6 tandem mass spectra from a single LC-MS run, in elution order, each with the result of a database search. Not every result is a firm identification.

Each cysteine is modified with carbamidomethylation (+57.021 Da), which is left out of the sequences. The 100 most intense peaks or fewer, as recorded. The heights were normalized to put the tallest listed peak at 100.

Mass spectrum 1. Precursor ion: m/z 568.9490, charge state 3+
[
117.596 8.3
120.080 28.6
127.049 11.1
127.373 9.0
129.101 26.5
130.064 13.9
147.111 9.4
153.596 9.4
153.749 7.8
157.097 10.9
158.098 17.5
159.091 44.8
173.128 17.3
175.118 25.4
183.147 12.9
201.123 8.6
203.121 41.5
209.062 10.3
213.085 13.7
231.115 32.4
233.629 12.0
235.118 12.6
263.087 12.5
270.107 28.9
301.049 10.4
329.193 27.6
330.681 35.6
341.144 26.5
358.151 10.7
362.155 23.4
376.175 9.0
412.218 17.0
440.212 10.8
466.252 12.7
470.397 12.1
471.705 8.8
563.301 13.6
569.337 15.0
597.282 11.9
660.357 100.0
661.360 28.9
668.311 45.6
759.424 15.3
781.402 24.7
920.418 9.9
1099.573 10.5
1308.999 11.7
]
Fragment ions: 660.357 (y6); 203.121 (a2); 330.681 (y6++); 231.115 (b2); 270.107 (int. PDG); 661.360 (y6 isotope); 329.193 (y3); 341.144 (int. PDGA); 175.118 (y1); 362.155 (b3); 759.424 (y7); 213.085 (int. PD); 563.301 (y5); 466.252 (y4); 235.118 (int. PH); 263.087 (int. MM); 233.629 (y4++); 440.212 (int. PDGAV); 1099.573 (y11)
Putative IDs:
- MVMMLPDGAVPPHPGR 0.99
Intensity explained: 53%
Bonds covered: 9 of 15
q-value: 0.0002
Protein match: Histidine--tRNA ligase (hisS, A0A0K2GJW2)
Position in protein: 309-324
Residues whose order the peaks leave open: M1-V2, M4-L5, P6-A9, P14-G15

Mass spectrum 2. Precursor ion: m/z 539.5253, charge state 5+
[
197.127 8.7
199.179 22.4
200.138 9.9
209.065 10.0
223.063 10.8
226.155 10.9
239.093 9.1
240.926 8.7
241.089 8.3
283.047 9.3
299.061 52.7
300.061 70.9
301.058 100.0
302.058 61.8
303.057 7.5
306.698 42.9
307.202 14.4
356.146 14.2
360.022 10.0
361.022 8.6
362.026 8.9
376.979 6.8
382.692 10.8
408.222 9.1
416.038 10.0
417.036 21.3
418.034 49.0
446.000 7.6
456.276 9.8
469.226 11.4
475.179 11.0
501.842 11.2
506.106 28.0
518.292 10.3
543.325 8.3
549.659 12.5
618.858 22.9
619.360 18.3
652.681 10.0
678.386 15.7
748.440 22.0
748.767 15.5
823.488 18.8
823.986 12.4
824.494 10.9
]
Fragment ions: 306.698 (y5++); 618.858 (y11++); 199.179 (a2); 823.488 (y15++); 619.360 (y11++ isotope); 307.202 (y5++ isotope); 823.986 (y15++ isotope); 824.494 (y15++ 2nd isotope); 456.276 (y8++)
Putative IDs:
- IIPKPEELKPIAKPIDLADLRPAR 0.60

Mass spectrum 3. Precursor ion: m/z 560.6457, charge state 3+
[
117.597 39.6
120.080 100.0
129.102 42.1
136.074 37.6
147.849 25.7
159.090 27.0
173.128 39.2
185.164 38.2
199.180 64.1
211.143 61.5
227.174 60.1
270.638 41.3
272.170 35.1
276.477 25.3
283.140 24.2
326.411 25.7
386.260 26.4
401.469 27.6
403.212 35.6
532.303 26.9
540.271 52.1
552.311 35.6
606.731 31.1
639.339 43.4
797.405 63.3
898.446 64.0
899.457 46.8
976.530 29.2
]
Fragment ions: 898.446 (y8); 797.405 (y7); 540.271 (y4); 899.457 (y8 isotope); 639.339 (y5); 270.638 (y4++); 403.212 (y3); 552.311 (b5-H2O); 272.170 (y2)
Putative IDs:
- QNTIILVTSAVHMPR 0.90
Intensity explained: 36%
Bonds covered: 6 of 14
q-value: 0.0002
Protein match: DUF218 domain-containing protein (NITMOv2_4013, A0A0K2GIF6)
Position in protein: 174-188
Residues whose order the peaks leave open: Q1-V7, S9-A10, P14-R15

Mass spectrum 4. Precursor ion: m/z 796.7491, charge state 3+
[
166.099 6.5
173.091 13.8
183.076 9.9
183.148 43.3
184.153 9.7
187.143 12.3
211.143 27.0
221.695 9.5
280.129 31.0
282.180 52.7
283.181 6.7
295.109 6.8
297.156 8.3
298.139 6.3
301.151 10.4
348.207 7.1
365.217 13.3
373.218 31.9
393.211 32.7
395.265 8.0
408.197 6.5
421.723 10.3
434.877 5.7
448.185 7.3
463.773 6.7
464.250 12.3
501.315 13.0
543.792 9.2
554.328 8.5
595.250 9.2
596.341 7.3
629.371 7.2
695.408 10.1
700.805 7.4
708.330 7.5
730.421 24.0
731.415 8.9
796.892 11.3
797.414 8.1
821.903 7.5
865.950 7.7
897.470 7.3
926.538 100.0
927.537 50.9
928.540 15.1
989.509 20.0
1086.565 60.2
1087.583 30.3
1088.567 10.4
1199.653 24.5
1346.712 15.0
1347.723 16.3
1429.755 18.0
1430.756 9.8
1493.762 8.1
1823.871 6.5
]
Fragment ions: 926.538 (y8); 1086.565 (y9); 282.180 (int. APL); 927.537 (y8 isotope); 183.148 (int. PL-CO); 393.211 (b4-H2O); 373.218 (y3); 280.129 (b3-H2O); 211.143 (int. PL); 1199.653 (y10); 730.421 (y6); 989.509 (y17++); 1429.755 (y12-CH4SO); 1347.723 (y11 isotope); 928.540 (y8 2nd isotope); 1346.712 (y11); 173.091 (a2); 501.315 (y4); 464.250 (b5-H2O); 301.151 (int. SNV); 183.076 (b2-H2O); 1430.756 (y12-CH4SO isotope); 184.153 (int. PL-CO isotope); 543.792 (y9++); 554.328 (int. PVTQK); 1493.762 (y12); 395.265 (int. PLAI); 897.470 (y15++); 448.185 (int. SNVM[Oxidation]); 596.341 (int. PLAISN); 629.371 (y5); 295.109 (int. M[Oxidation]F); 463.773 (y8++); 283.181 (int. APL isotope); 298.139 (b3)
Putative IDs:
- EAPLAISNVM[Oxidation]FLCPVTQKPTR 0.99
Intensity explained: 78%
Bonds covered: 12 of 20
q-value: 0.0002
Protein match: Large ribosomal subunit protein uL24 (rplX, A0A0K2G9M7)
Position in protein: 70-90
Residues whose order the peaks leave open: E1-P3, A5-I6, S7-V9, P14-V15, P19-R21

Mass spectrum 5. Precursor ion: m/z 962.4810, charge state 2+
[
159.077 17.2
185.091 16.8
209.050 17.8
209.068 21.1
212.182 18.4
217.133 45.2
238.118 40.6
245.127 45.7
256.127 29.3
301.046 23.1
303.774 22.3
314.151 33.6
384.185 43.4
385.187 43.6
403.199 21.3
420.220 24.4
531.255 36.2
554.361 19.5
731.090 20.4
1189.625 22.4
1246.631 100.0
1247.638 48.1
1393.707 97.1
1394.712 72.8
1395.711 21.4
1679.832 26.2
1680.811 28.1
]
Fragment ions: 1246.631 (y12); 1393.707 (y13); 1394.712 (y13 isotope); 1247.638 (y12 isotope); 245.127 (b2); 217.133 (a2); 385.187 (b4-H2O); 384.185 (int. PSAQ); 238.118 (int. PSA-H2O); 531.255 (b5); 314.151 (b3-H2O); 256.127 (int. PSA); 1679.832 (y16); 1189.625 (y11); 1395.711 (y13 2nd isotope); 403.199 (b4); 159.077 (y2-H2O); 185.091 (int. PS)
Putative IDs:
- FPSAQFGTMEVRPVTVAS 0.90
Intensity explained: 80%
Bonds covered: 5 of 17
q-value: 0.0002
Protein match: YCII-related domain-containing protein (NITMOv2_0940, A0A0K2G928)
Position in protein: 141-158
Residues whose order the peaks leave open: F1-P2, S3-A4, T8-S18

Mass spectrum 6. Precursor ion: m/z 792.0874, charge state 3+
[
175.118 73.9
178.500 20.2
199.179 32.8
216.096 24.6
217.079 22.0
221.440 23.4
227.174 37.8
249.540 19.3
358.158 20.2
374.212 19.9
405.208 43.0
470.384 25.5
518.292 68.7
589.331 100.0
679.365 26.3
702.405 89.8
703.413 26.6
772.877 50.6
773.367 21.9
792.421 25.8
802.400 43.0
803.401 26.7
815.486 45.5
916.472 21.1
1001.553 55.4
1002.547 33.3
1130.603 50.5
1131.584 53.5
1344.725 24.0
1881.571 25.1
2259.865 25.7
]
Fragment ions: 589.331 (y5); 702.405 (y6); 175.118 (y1); 518.292 (y4); 1001.553 (y9); 1131.584 (b11); 1130.603 (y10); 815.486 (y7); 405.208 (y3); 227.174 (b2); 199.179 (a2); 703.413 (y6 isotope); 216.096 (int. SQ); 217.079 (int. ES); 916.472 (b9); 358.158 (int. LED)
Putative IDs:
- ILLM[Oxidation]GGSVESQLEDALLALTER 0.99
Intensity explained: 65%
Bonds covered: 11 of 21
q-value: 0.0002
Protein match: Phosphate-specific transport system accessory protein PhoU (phoU, A0A0K2GJG8)
Position in protein: 16-37
Residues whose order the peaks leave open: L3-E9, S10-Q11, D14-A15, T20-E21

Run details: Sample origin: Nitrospira moscoviensis. enzyme=trypsin. The experiment used Q Exactive as its mass spectrometer.